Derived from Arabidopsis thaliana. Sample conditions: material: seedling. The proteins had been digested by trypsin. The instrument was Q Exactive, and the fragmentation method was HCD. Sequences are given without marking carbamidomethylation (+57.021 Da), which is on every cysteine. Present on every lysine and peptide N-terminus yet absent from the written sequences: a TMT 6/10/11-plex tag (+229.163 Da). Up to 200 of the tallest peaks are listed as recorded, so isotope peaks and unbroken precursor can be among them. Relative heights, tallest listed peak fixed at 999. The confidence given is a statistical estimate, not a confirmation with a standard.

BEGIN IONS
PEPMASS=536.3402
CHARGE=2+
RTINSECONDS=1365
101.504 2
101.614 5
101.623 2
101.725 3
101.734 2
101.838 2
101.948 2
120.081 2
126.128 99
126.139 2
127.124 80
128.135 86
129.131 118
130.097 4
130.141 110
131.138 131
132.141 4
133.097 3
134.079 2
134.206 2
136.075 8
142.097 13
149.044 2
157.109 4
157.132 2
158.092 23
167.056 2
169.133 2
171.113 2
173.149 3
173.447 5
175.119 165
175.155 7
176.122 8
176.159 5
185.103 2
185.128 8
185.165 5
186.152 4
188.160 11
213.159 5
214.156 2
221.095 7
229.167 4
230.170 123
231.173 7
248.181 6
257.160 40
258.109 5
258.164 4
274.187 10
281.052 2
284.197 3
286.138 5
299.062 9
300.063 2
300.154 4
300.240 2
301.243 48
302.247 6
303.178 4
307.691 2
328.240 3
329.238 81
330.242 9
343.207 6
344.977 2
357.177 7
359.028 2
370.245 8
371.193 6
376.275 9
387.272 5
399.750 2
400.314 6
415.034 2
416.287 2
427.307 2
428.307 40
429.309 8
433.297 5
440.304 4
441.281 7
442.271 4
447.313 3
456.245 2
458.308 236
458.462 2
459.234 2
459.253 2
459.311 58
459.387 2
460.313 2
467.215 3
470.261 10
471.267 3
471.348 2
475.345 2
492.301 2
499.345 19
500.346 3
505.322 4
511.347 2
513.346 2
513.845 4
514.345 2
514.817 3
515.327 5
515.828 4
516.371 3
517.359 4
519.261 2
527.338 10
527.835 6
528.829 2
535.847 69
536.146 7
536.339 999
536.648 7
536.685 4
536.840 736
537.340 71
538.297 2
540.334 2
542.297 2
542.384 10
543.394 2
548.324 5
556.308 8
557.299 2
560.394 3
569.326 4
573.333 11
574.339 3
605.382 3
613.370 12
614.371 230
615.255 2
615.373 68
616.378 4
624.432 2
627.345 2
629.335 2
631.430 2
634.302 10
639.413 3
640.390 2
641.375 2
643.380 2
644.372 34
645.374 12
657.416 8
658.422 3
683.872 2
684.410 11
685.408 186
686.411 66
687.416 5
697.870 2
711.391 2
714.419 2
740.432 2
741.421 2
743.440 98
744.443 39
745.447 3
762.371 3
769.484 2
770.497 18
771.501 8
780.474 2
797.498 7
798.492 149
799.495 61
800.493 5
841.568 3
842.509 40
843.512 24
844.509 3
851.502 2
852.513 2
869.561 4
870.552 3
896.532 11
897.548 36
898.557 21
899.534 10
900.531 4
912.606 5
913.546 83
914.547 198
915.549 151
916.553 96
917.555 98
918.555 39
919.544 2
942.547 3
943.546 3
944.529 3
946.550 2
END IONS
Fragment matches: y1 +R at 175.119; y2 +V at 274.187; y3 +L at 387.272; y4 +A at 458.308; y5 +D at 573.333; y6 +A at 644.372; y7 +V at 743.440; b1 +V at 329.238; b2 +V at 428.307; b3 +A at 499.345; b4 +D at 614.371; b5 +A at 685.408; b6 +L at 798.492; y1-H2O at 157.109; y1-NH3 at 158.092; y2-NH3 at 257.160; y3-NH3 at 370.245; y4-NH3 at 441.281; y5-NH3 at 556.308; y6-NH3 at 627.345; b6-H2O at 780.474; a1 at 301.243; a2 at 400.314; a3 at 471.348; a5 at 657.416; a6 at 770.497; precursor-H2O++ at 527.338; precursor++ at 536.339; AL-CO internal at 157.132; VA internal at 171.113; AL internal at 185.128; LV-CO internal at 185.165; LV internal at 213.159; ADA internal at 258.109; ALV internal at 284.197; VAD internal at 286.138; DAL internal at 300.154; VADA internal at 357.177; ADAL internal at 371.193; whole tag at 230.170; tag reporter at 126.128; tag reporter at 127.124; tag reporter at 128.135; tag reporter at 129.131; tag reporter at 130.141; tag reporter at 131.138; tag reporter M+1 at 132.141; y1 M+1 at 176.122; whole tag M+1 at 231.173; y2-NH3 M+1 at 258.164; a1 M+1 at 302.247; b1 M+1 at 330.242; b2 M+1 at 429.309; b3 M+1 at 500.346; precursor-H2O++ M+1 at 527.835; precursor++ M+1 at 536.840; precursor++ M+2 at 537.340; y5 M+1 at 574.339; b4 M+1 at 615.373; b4 M+2 at 616.378; y6 M+1 at 645.374; a5 M+1 at 658.422; b5 M+1 at 686.411; b5 M+2 at 687.416; y7 M+1 at 744.443; y7 M+2 at 745.447; a6 M+1 at 771.501; b6 M+1 at 799.495; b6 M+2 at 800.493
Best candidate: VVADALVR [99%]
Modified residues: only the fixed ones; Error: +0.7 ppm; Cleavages seen: 7 of 7; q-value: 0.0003; Stretches of unproven order: none